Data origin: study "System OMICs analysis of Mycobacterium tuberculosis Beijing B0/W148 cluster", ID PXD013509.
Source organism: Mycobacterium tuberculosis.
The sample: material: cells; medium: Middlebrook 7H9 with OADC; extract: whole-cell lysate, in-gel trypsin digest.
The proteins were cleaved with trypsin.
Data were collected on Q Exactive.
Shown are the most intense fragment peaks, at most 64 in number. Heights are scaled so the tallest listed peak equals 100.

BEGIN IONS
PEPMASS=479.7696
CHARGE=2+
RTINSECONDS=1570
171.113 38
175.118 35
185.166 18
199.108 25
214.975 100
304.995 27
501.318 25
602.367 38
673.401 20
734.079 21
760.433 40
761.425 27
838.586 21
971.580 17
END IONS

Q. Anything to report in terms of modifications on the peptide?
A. None to report.

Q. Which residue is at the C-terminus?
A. That is arginine (R).

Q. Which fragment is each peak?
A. y1 (175.118), y5 (501.318), y6 (602.367), y7 (673.401), y8 (760.433), b2 (199.108), a2 (171.113)

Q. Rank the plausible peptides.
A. TPSATAALAR
Confidence: 99%

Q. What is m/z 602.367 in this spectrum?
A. m/z 602.367 is labelled y6, which refers to the last 6 residues (TAALAR), charge 1+.

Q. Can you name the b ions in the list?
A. b2.

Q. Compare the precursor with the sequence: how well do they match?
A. m/z calculated: 479.7694. Resulting error: +0.3 ppm.

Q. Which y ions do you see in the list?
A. y1, y5, y6, y7 and y8.